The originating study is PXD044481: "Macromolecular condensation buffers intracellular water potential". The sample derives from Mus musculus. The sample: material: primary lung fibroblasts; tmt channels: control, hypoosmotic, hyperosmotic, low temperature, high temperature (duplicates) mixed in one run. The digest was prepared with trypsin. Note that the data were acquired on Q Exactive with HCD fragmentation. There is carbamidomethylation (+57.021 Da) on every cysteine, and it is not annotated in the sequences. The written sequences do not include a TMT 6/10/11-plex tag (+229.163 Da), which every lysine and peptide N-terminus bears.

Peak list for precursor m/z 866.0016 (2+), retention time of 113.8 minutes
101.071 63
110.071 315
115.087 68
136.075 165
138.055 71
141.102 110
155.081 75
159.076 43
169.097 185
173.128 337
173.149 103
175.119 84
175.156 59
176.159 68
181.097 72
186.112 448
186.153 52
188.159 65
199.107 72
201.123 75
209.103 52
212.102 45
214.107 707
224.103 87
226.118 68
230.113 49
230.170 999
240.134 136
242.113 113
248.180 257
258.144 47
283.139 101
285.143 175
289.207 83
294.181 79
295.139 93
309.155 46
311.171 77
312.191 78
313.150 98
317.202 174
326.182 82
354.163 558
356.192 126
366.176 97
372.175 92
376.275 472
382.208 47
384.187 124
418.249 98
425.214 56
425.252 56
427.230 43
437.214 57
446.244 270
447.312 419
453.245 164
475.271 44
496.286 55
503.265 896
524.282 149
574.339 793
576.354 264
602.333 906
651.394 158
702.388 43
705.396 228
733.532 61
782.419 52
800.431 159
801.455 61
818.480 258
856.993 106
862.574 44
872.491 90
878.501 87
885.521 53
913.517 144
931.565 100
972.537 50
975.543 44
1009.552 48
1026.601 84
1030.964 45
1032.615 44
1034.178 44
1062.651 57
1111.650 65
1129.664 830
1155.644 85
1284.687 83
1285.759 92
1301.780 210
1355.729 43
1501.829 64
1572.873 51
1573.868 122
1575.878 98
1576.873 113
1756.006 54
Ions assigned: 376.275 = y1 +K | 447.312 = y2 +A | 576.354 = y3 +E | 705.396 = y4 +E | 818.480 = y5 +L | 931.565 = y6 +I | 1032.615 = y7 +T | 1129.664 = y8 +P | 1285.759 = y10 +GV | 317.202 = b1 +S | 446.244 = b2 +E | 503.265 = b3 +G | 602.333 = b4 +V | 800.431 = b6 +PT | 913.517 = b7 +I | 1026.601 = b8 +L | 1155.644 = b9 +E | 1284.687 = b10 +E | 1355.729 = b11 +A | 801.455 = y5-NH3 | 1111.650 = y8-H2O | 782.419 = b6-H2O | 289.207 = a1 | 418.249 = a2 | 475.271 = a3 | 574.339 = a4 | 885.521 = a7 | 856.993 = precursor-H2O^2 | 294.181 = internal-PTI-H2O | 312.191 = internal-PTI | 354.163 = internal-LEE-H2O | 372.175 = internal-LEE | 230.170 = intact tag
Top candidate: SEGVPTILEEAK
Estimated confidence: 99%
Modifications: only the fixed ones; Formula: C71[13C]8H133N15[15N]2O25; Intensity explained: 55%; Backbone bonds with an ion: 11 of 11; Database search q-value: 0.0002; Protein: Protein diaphanous homolog 1 (Diaph1, O08808); Taxon: Mus musculus; Precursor neutral mass: 1729.989 Da